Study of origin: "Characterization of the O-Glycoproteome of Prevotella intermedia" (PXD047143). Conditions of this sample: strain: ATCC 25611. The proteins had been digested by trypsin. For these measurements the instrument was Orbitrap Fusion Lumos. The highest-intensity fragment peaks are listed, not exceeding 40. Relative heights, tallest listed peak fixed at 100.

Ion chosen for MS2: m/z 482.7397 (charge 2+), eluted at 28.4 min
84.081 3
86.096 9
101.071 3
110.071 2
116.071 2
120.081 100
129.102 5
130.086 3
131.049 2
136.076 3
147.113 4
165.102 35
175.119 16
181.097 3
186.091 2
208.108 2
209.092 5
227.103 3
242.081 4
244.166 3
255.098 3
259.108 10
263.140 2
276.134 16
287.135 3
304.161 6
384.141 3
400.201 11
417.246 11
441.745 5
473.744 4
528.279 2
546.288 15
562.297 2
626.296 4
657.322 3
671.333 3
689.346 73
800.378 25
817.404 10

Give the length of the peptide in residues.
Its length is 7 residues.

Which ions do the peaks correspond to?
120.08 = F immonium, 689.35 = y5, 800.38 = y6-NH3, 276.13 = b2, 175.12 = y1, 546.29 = y4, 400.20 = y6-H2O²⁺, 417.25 = y3, 817.40 = y6, 259.11 = b2-NH3, 86.10 = L/I immonium, 304.16 = y2, 671.33 = y5-H2O, 101.07 = Q immonium, 287.14 = y2-NH3, 528.28 = y4-H2O

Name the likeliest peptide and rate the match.
FQE[+14.0157]ELER
Assignment confidence: probable, 90%